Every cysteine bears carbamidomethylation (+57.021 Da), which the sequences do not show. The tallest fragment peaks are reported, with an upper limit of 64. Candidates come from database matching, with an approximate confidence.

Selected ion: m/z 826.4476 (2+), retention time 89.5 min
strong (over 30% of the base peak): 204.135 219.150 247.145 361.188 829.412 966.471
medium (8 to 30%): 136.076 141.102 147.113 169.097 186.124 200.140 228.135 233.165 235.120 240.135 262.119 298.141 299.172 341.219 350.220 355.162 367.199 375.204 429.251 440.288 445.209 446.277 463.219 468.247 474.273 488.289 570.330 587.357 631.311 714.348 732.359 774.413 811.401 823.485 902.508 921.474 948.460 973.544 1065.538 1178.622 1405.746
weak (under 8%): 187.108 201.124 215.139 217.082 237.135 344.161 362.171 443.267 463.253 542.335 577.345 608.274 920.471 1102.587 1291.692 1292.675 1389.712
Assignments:
| m/z | ion |
|---|---|
| 147.113 | y1 |
| 204.135 | y2 |
| 367.199 | y3 |
| 468.247 | y4 |
| 631.311 | y5 |
| 732.359 | y6 |
| 829.412 | y7 |
| 966.471 | y8 |
| 1065.538 | y9 |
| 1178.622 | y10 |
| 1405.746 | y12 |
| 247.145 | b2 |
| 361.188 | b3 |
| 474.273 | b4 |
| 587.357 | b5 |
| 823.485 | b7 |
| 186.124 | y2-H2O |
| 187.108 | y2-NH3 |
| 714.348 | y6-H2O |
| 811.401 | y7-H2O |
| 948.460 | y8-H2O |
| 344.161 | b3-NH3 |
| 570.330 | b5-NH3 |
| 219.150 | a2 |
| 446.277 | a4 |
| 200.140 | int. NL-CO |
| 228.135 | int. NL |
| 235.120 | int. HP |
| 237.135 | int. VH |
| 262.119 | int. FN |
| 341.219 | int. NLL |
| 350.220 | int. LVH |
| 362.171 | int. PTY |
| 375.204 | int. FNL |
| 440.288 | int. NLLV |
| 463.219 | int. PTYT |
| 488.289 | int. FNLL |
| 136.076 | imm. Y |
ID: VFNLLVHPTYTYGK
Assignment confidence: secure, 99%
Calculated mass: 1650.8770 Da
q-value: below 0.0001
Taxon: Fusobacterium nucleatum
Precursor neutral mass: 1650.881 Da

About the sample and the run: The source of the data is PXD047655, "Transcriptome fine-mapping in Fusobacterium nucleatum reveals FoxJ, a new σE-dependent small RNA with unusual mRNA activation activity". Source species: Fusobacterium nucleatum subsp. nucleatum ATCC 23726. Proteins were subjected to digestion with trypsin. Instrument used: Orbitrap Fusion. Fragmentation used: HCD.